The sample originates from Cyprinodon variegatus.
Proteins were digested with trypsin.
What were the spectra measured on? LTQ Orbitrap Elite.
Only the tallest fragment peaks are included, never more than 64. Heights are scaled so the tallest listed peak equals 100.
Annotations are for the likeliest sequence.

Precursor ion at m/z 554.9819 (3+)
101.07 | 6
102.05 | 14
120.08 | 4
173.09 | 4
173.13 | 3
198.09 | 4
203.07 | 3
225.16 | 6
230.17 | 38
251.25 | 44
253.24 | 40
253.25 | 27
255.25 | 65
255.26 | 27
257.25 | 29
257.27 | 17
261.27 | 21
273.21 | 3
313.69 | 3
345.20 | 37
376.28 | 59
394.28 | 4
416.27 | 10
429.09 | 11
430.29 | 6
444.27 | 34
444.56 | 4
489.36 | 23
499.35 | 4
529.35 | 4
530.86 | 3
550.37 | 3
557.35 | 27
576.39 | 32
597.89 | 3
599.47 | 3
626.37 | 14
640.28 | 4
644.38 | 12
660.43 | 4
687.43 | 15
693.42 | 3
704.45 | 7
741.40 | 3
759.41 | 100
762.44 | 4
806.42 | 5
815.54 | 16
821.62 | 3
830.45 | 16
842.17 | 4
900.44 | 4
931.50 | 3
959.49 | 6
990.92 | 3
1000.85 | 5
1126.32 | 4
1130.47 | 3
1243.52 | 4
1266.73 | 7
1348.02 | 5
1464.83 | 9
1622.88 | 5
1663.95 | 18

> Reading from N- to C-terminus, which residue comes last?
K = lysine.

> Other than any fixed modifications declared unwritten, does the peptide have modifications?
Affirmative: a TMT 6/10/11-plex tag on the N-terminus and a TMT 6/10/11-plex tag on K11.

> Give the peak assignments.
101.07 [imm(Q)], 102.05 [imm(E)], 203.07 [internal SD], 230.17 [cleaved tag], 345.20 [b1], 376.28 [y1], 416.27 [a2], 444.27 [b2], 489.36 [y2], 529.35 [a3], 557.35 [b3], 576.39 [y3], 626.37 [b4-H2O], 644.38 [b4], 687.43 [y4-NH3], 704.45 [y4], 741.40 [b5-H2O], 759.41 [b5], 830.45 [b6], 931.50 [a7], 959.49 [b7]

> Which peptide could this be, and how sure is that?
[TMT6plex]-DVLSDAEQSLK[TMT6plex], probability 99%

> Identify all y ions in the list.
y1, y2, y3 and y4.